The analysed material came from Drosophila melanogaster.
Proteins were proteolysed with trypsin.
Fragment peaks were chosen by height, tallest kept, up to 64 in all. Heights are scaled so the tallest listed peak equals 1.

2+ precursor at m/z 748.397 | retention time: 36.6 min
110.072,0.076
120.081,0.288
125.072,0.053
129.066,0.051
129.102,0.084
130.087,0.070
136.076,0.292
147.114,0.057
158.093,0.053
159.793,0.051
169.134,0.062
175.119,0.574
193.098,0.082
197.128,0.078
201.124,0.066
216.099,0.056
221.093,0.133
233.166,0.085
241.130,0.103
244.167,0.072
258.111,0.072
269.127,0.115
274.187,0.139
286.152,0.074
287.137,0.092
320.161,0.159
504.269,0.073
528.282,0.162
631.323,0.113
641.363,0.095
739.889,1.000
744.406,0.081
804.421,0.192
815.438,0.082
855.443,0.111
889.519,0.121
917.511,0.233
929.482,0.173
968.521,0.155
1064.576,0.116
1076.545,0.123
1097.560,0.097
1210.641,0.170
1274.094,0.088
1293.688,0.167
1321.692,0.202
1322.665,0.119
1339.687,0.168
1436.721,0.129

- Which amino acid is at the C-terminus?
  Arginine, written R.

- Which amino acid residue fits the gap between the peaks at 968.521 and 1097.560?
  Observed 129.039, residue mass 129.043, matched to glutamate (E).

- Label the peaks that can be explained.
  175.119 [y1] | 855.443 [y6] | 968.521 [y7] | 1097.560 [y8] | 1210.641 [y9] | 1339.687 [y10] | 286.152 [b2] | 528.282 [b4] | 641.363 [b5] | 804.421 [b6] | 917.511 [b7] | 1064.576 [b8] | 1321.692 [b10] | 158.093 [y1-NH3] | 287.137 [y2-NH3] | 1322.665 [y10-NH3] | 269.127 [b2-NH3] | 889.519 [a7] | 1293.688 [a10] | 739.889 [parent-NH3++] | 120.081 [immonium F] | 136.076 [immonium Y]

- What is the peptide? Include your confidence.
  REIELYLFQER, almost certain

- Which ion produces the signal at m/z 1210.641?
  The annotation at m/z 1210.641 is y9, which stands for the last 9 residues (IELYLFQER), charge 1+.

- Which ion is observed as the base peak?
  The ion at m/z 739.889 is parent-NH3++, corresponding to the whole peptide after loss of ammonia.